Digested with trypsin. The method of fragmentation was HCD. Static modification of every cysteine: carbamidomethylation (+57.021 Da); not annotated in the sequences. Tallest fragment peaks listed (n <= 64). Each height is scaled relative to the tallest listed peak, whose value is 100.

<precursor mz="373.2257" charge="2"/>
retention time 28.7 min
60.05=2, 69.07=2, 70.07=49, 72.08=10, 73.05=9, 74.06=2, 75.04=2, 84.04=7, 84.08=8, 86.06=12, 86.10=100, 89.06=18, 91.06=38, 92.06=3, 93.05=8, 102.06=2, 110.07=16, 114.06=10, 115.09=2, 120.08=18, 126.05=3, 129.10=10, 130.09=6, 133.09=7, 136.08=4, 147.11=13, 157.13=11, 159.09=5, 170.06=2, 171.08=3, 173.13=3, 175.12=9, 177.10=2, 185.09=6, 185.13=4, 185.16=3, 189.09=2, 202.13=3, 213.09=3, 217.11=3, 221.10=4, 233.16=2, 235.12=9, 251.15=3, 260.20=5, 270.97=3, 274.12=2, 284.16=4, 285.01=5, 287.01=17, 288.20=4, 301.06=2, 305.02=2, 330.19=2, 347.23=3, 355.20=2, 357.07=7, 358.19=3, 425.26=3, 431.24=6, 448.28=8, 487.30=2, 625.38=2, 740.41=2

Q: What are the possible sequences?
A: [Acetyl]-AAITSIK
Confidence in the match: confident

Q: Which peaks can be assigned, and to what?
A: 60.05 is imm. S | 74.06 is imm. T | 84.08 is imm. K-NH3 | 86.06 is a1 | 86.10 is imm. L/I | 114.06 is b1 | 129.10 is y1-H2O | 130.09 is y1-NH3 | 147.11 is y1 | 185.09 is b2 | 260.20 is y2 | 347.23 is y3 | 448.28 is y4

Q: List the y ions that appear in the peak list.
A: y1, y2, y3 and y4.

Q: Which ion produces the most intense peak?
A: That's imm. L/I at m/z 86.10, in other words the immonium ion of leucine or isoleucine.